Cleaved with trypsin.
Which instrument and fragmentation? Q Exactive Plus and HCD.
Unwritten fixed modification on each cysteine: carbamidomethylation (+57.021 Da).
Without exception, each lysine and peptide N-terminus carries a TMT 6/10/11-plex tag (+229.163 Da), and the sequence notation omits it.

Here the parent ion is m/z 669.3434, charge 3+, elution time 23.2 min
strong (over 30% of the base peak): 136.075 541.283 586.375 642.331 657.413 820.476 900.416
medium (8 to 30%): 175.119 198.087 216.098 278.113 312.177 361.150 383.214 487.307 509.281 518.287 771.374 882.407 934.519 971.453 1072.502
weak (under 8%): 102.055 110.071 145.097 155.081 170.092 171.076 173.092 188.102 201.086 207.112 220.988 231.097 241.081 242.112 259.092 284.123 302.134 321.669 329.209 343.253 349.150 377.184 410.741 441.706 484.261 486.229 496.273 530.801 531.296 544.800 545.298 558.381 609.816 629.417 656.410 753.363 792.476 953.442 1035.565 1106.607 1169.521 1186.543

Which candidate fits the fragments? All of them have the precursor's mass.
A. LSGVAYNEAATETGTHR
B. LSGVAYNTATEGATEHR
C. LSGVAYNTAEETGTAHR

C
Matched b and y ion counts: 10 for A, 15 for B and 21 for C.

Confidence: very high
Peak identities: 657.41 = b5+ | 136.08 = Y immonium | 820.48 = b6+ | 586.38 = b4+ | 900.42 = y8+ | 642.33 = y6+ | 541.28 = y5+ | 771.37 = y7+ | 971.45 = y9+ | 175.12 = y1+ | 934.52 = b7+ | 198.09 = internal NT-H2O | 278.11 = internal YN | 216.10 = internal NT | 487.31 = b3+ | 1072.50 = y10+ | 882.41 = y8-H2O+ | 312.18 = y2+ | 383.21 = y3+ | 484.26 = y4+ | 173.09 = internal TA | 1186.54 = y11+ | 558.38 = a4+ | 201.09 = internal AE | 102.06 = E immonium | 1106.61 = b9+ | 188.10 = internal NT-CO | 377.18 = y7-H2O++ | 259.09 = internal EE | 1035.57 = b8+ | 441.71 = y8-H2O++ | 792.48 = a6+ | 753.36 = y7-H2O+ | 343.25 = b1+ | 349.15 = internal AYN | 155.08 = internal TA-H2O | 486.23 = y9++ | 1169.52 = y11-NH3+ | 145.10 = internal TA-CO | 953.44 = y9-H2O+ | 321.67 = y6++ | 629.42 = a5+ | 302.13 = internal TAE | 231.10 = internal ET | 241.08 = internal EE-H2O | 110.07 = H immonium | 284.12 = internal TAE-H2O